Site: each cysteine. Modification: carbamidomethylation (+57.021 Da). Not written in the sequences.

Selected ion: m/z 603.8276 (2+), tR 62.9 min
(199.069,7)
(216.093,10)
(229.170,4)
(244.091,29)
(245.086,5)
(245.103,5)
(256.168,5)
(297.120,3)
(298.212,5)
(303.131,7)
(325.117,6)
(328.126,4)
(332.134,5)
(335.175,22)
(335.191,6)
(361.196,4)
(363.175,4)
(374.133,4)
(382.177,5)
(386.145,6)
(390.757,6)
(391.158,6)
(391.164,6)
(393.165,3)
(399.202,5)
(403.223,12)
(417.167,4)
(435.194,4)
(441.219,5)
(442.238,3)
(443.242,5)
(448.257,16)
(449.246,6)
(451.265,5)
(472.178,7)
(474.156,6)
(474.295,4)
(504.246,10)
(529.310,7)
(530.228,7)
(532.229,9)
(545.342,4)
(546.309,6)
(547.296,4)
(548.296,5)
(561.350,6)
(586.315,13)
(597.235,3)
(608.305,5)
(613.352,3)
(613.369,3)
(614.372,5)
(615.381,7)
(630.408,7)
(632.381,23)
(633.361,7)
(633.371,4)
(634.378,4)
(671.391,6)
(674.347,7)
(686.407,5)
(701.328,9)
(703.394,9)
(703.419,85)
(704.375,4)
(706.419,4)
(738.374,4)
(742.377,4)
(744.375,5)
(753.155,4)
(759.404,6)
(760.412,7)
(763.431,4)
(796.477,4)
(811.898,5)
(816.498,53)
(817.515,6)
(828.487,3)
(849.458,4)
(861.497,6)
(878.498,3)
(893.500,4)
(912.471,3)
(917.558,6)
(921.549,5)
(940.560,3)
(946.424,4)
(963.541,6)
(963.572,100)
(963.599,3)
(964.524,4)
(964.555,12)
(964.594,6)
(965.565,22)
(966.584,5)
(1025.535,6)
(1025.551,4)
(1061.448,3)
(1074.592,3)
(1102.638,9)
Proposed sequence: DQFLAALIGMK - very strong, 99%
Modified residues: none
Calculated mass: 1205.6478 Da
Explained intensity: 45%
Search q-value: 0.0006
Observed mass: 1205.641 Da
Matched peaks: 244.09 = b(2)+, 298.21 = internal ALI, 335.18 = y(3)+, 374.13 = b(3)-NH3+, 391.16 = b(3)+, 448.26 = y(4)+, 504.25 = b(4)+, 546.31 = y(10)++, 561.35 = y(5)+, 632.38 = y(6)+, 703.42 = y(7)+, 742.38 = b(7)-NH3+, 759.40 = b(7)+, 816.50 = y(8)+, 912.47 = b(9)-NH3+, 963.57 = y(9)+, 1074.59 = y(10)-NH3+

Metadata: The sample under study is from Candidatus Lokiarchaeum ossiferum. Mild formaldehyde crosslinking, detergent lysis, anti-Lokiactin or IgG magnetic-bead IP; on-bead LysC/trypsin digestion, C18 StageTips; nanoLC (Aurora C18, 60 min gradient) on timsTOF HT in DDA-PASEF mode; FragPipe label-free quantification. Experimental condition: material: formaldehyde-crosslinked cell lysate; treatment: IgG beads (control); extract: immunoprecipitation, on-bead digest. Digestion was done with trypsin. Acquisition was done on timsTOF HT.